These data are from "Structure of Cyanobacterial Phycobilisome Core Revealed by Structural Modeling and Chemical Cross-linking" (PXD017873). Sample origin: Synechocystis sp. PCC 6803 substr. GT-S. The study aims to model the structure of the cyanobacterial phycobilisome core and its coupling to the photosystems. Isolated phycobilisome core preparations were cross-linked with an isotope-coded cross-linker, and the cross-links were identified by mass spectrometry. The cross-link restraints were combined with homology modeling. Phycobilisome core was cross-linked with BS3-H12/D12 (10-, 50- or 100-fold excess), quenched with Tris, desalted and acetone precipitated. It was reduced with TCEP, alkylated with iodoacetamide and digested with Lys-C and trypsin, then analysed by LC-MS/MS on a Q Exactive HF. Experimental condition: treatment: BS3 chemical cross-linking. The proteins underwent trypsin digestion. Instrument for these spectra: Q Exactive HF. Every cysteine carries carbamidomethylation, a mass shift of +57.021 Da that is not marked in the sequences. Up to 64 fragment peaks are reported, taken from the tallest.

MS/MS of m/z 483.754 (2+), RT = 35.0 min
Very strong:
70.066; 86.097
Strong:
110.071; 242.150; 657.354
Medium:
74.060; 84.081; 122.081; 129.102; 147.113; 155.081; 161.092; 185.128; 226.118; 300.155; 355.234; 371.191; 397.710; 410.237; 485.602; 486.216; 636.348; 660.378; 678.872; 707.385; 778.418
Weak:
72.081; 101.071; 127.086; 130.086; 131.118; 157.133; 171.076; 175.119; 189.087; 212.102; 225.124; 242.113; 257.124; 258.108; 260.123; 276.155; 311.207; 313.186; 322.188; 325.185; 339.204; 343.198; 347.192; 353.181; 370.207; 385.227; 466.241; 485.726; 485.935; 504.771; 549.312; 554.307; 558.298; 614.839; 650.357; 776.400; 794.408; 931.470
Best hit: TSAASFINR
P(correct): 99%
Modifications: none | Elemental formula: C41H67N13O14 | Theoretical neutral mass: 965.4930 Da | Bonds covered: 5 of 8 | Taxon: Synechocystis sp. | Measured neutral mass: 965.493 Da | Order not fixed by the main ion series: T1-S2, F6-N8
Labelled peaks: a1 = 74.060; imm. L/I = 86.097; a2 = 161.092; b2-H2O = 171.076; y1 = 175.119; b2 = 189.087; b3-H2O = 242.113; b3 = 260.123; y4 = 549.312; y5 = 636.348; y6 = 707.385; y7 = 778.418